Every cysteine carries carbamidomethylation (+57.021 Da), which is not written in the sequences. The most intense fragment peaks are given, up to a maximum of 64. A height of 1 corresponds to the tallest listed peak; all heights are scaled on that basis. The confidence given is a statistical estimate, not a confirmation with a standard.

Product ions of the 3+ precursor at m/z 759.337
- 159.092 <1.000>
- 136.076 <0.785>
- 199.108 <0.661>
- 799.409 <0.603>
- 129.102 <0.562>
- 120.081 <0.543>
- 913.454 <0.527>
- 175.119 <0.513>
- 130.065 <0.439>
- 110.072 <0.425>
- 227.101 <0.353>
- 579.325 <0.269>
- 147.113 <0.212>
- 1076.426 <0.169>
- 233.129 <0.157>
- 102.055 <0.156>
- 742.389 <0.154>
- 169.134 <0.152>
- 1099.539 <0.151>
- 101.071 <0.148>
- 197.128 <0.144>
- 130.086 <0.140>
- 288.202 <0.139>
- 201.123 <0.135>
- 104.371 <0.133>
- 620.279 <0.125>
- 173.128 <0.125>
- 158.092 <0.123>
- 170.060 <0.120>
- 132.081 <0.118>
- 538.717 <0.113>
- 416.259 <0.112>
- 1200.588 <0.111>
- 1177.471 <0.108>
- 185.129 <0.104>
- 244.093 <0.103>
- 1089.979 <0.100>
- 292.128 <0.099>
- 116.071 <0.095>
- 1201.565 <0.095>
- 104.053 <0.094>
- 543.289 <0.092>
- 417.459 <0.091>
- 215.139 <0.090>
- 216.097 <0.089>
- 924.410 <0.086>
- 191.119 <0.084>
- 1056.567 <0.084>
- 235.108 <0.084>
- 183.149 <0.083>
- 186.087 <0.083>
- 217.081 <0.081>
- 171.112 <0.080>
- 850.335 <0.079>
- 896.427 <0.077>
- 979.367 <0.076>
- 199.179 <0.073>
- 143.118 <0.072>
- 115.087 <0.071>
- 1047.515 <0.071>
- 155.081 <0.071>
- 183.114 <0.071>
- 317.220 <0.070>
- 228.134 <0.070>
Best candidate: PEDDSRFNDTWNGYYQLR, high, 99%
Formula: C100H138N28O34 | Calculated monoisotopic mass: 2274.9930 Da | Share of listed intensity explained: 58% | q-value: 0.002 | Source protein: NADP-dependent malic enzyme (maeB, A0A0H3LYV8) | Protein positions: 509-526 | Measured neutral mass: 2274.989 Da | Cleavage: one end was not made by the enzyme
Ion assignments:
101.071  imm Q
102.055  imm E
120.081  imm F
136.076  imm Y
158.092  y1-NH3
159.092  imm W
175.119  y1
199.108  a2
217.081  int(DT)
227.101  b2
288.202  y2
292.128  int(YQ)
416.259  y3
538.717  b9^2+
579.325  y4
742.389  y5
799.409  y6
896.427  y7-NH3
913.454  y7
1076.426  b9
1089.979  y17^2+
1099.539  y8
1177.471  b10
1200.588  y9

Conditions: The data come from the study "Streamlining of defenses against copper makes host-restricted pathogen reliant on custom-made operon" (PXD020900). Sample origin: Bordetella bronchiseptica. The study examines how Bordetella species cope with copper excess. Bacteria grown in Stainer-Scholte medium with or without 2 mM CuSO4 were analysed by shotgun proteomics of soluble and insoluble fractions to find copper-induced proteins. French press lysis; ultracentrifugation into soluble and insoluble fractions; short SDS-PAGE stacking, one gel slice per sample, in-gel trypsin digestion; nanoLC C18 500 mm, 170 min gradient; Q Exactive HCD top-15 DDA. The protein sample was treated with trypsin for digestion. Acquired on Q Exactive.